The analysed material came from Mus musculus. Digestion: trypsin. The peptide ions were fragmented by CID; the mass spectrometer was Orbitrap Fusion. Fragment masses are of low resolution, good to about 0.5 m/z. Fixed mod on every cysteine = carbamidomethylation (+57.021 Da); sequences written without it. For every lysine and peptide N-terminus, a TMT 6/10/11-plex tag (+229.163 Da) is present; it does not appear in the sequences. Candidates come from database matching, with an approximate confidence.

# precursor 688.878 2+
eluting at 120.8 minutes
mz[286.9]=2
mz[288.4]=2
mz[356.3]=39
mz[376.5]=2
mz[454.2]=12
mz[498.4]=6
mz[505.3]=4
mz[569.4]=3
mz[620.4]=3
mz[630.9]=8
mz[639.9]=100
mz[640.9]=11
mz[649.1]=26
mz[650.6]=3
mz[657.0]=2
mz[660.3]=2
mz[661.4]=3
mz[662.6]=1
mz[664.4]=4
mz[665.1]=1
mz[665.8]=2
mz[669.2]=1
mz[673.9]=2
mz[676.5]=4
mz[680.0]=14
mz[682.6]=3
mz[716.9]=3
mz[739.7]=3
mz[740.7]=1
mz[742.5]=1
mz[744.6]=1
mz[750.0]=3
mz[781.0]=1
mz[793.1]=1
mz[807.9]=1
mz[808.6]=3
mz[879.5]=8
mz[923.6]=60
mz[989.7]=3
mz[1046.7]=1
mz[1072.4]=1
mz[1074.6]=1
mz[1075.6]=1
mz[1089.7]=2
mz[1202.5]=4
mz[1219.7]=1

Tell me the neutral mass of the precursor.
1375.741 Da, where the mass equals 2 times (m/z − 1.00728).

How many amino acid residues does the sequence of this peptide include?
Number of residues: 11.

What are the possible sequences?
GS(+79.97)PSGLAPILR, probability 0.99

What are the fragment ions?
639.9: p-H3PO4(2+) | 923.6: y9 | 356.3: b2-H3PO4 | 680.0: p-H2O(2+) | 454.2: b2 | 879.5: b7 | 498.4: y4 | 1202.5: b10 | 569.4: y5 | 620.4: b4-H2O | 739.7: y7 | 682.6: y6 | 740.7: y7+i

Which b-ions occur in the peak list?
b2, b7 and b10.

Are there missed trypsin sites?
None.

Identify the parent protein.
Anion exchange protein 3 (Slc4a3, P16283), residues 295 to 305.

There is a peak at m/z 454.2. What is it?
m/z 454.2 is assigned as b2, that is, the first 2 residues (GS), charge 1+.